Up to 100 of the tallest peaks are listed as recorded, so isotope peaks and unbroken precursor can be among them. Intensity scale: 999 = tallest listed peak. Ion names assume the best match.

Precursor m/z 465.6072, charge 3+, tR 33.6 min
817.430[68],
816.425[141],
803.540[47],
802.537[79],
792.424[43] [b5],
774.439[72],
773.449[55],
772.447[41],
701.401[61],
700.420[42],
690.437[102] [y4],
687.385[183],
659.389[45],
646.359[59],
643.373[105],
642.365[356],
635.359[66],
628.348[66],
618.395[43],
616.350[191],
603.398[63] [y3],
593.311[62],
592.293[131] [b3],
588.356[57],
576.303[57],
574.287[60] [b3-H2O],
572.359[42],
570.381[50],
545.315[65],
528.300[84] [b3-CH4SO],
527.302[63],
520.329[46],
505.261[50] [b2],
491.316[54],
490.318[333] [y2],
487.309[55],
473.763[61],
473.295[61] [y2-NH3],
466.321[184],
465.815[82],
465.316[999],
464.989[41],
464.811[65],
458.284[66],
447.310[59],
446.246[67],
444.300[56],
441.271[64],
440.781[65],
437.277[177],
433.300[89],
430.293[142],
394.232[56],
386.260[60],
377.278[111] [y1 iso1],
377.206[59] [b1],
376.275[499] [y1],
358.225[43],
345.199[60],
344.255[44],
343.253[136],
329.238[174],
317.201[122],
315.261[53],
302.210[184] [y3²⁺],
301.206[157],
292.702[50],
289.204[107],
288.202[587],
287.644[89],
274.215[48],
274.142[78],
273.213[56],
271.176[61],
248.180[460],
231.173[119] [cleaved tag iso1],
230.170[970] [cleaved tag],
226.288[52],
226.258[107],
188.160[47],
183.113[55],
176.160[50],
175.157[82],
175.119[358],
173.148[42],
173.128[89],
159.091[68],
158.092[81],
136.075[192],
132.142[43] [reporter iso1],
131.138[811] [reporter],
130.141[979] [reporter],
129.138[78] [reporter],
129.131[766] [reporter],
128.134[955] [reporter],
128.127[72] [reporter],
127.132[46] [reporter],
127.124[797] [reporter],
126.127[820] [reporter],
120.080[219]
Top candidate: [+229.1629]-M[+15.9949]QSLSLNK[+229.1629]
How sure: firm
PTMs: a TMT 6/10/11-plex tag on the N-terminus, oxidation on M1 and a TMT 6/10/11-plex tag on K8 | Molecular formula: C54[13C]8H109N13[15N]2O18S | Mass error: -0.5 ppm | Share of listed intensity explained: 50% | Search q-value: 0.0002 | From protein: 28 kDa heat- and acid-stable phosphoprotein (PDAP1, Q13442) | Residues: 174-181 | Taxon: Homo sapiens | Order taken from the database: none

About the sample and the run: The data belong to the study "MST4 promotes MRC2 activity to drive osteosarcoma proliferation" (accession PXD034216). The sample was obtained from Homo sapiens. The sample: strain: SaOS-2; material: osteosarcoma cells; tmt mix: MST4 overexpression and empty vector control, three replicates each. The protein sample was treated with trypsin for digestion. The peptide ions were fragmented by HCD; the mass spectrometer was Orbitrap Fusion.